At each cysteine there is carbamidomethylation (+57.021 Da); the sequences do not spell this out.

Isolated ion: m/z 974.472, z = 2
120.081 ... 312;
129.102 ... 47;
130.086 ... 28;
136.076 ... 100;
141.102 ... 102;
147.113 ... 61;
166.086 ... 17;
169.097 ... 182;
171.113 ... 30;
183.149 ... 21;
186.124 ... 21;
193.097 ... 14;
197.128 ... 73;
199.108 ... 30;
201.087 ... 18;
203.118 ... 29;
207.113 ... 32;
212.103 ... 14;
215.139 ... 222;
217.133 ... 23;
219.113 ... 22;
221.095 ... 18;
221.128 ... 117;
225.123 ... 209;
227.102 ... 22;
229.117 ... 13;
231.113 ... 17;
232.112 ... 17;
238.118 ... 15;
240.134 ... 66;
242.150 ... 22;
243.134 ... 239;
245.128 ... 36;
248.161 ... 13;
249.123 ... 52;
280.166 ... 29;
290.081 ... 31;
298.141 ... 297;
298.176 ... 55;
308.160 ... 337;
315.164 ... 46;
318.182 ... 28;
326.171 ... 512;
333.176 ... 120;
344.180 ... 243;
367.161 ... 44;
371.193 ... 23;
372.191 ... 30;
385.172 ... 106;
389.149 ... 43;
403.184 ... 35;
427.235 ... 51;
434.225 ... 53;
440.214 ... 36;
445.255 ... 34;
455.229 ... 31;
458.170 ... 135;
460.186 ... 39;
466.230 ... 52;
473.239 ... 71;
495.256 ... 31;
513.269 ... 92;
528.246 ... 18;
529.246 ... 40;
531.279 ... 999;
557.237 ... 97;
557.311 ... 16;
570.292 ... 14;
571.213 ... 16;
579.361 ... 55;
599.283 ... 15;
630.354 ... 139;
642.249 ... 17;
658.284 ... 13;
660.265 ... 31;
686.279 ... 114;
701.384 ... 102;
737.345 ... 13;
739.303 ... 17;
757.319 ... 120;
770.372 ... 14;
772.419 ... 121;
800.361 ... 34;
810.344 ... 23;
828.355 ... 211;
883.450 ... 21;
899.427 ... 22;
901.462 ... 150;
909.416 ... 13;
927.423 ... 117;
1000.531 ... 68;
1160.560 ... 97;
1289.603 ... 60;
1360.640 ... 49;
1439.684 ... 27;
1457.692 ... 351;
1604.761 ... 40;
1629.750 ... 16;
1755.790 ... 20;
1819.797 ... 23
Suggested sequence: ELTFPAECVEAAVPTGEK
Match probability: 0.99
Alternative assignments: none found
PTMs: only the fixed ones
Bond coverage: 14 of 17
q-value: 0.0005
Precursor neutral mass: 1946.929 Da
Order not fixed by the main ion series: E1-L2, A12-V13, G16-E17
Peak labels: 120.081 = immonium F, 129.102 = y1-H2O+, 130.086 = y1-NH3+, 141.102 = internal PA-CO, 147.113 = y1+, 169.097 = internal PA, 171.113 = internal AV, 197.128 = internal VP, 199.108 = internal PT, 201.087 = internal AE, 215.139 = a2+, 217.133 = internal FP-CO, 221.128 = internal TF-CO, 225.123 = b2-H2O+, 229.117 = internal VE, 231.113 = internal TF-H2O, 242.150 = internal AAV, 243.134 = b2+, 245.128 = internal FP, 249.123 = internal TF, 280.166 = internal VPT-H2O, 290.081 = internal EC, 298.141 = internal PAE, 298.176 = internal VPT, 315.164 = y3-H2O+, 326.171 = b3-H2O+, 333.176 = y3+, 344.180 = b3+, 371.193 = internal VEAA, 385.172 = internal PTGE, 389.149 = internal ECV, 434.225 = y4+, 458.170 = internal PAEC, 460.186 = internal AECV, 473.239 = b4-H2O+, 513.269 = y5-H2O+, 531.279 = y5+, 557.237 = internal PAECV, 570.292 = b5-H2O+, 686.279 = internal PAECVE, 701.384 = y7+, 770.372 = b7-H2O+, 772.419 = y8+, 883.450 = y9-H2O+, 901.462 = y9+, 1000.531 = y10+, 1160.560 = y11+, 1289.603 = y12+, 1360.640 = y13+, 1439.684 = y14-H2O+, 1457.692 = y14+, 1604.761 = y15+

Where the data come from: The study's record names Spodoptera frugiperda and Trichoplusia ni. Sample details: strain: Sf21; material: cells; extract: tryptic peptides, high pH reversed-phase prefractionated; method: MaxQuant Andromeda peak list, HCD FTMS. Digestion protease: trypsin. These are deconvoluted peaks, so an ion of higher charge, the precursor included, can appear at its 1+ m/z.